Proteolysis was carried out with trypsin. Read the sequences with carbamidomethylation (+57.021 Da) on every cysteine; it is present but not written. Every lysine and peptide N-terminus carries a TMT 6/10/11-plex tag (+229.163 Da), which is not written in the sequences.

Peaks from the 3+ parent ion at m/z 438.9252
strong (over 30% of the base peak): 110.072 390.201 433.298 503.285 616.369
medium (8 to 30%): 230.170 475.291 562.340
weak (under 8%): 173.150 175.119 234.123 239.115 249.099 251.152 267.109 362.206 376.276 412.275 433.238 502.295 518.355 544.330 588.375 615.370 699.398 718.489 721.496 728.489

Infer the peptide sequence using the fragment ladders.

The precursor is at m/z 438.9252, its charge is 3+, and its neutral mass is 1313.754 Da.

y ladder, read from the C-terminal end, beginning with water plus a proton (19.018):
y1 376.276: +357.258 = K(+229.16)
y2 433.298: +57.022 = G
y3 562.340: +129.042 = E
y4 699.398: +137.058 = H
Subtract the last y ion from the whole peptide (MH+): 615.36 = an unresolved gap

b ladder, starting at 1.007 for a proton, read from the N-terminus:
b1 390.201: +389.194 = C(+57.02) with the terminal +229.16
b2 503.285: +113.084 = L/I
b3 616.369: +113.084 = L/I

The peptide comes out as CLLHEGK, calculated mass 1313.753 Da. Caveat: nothing in these steps tells L from I.

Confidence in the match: very high
Assignments:
- 110.072: imm. H
- 230.170: whole tag
- 239.115: int HE-CO
- 249.099: int HE-H2O
- 251.152: int LH
- 267.109: int HE
- 362.206: a1
- 376.276: y1
- 390.201: b1
- 433.298: y2
- 475.291: a2
- 503.285: b2
- 544.330: y3-H2O
- 562.340: y3
- 588.375: a3
- 616.369: b3
- 699.398: y4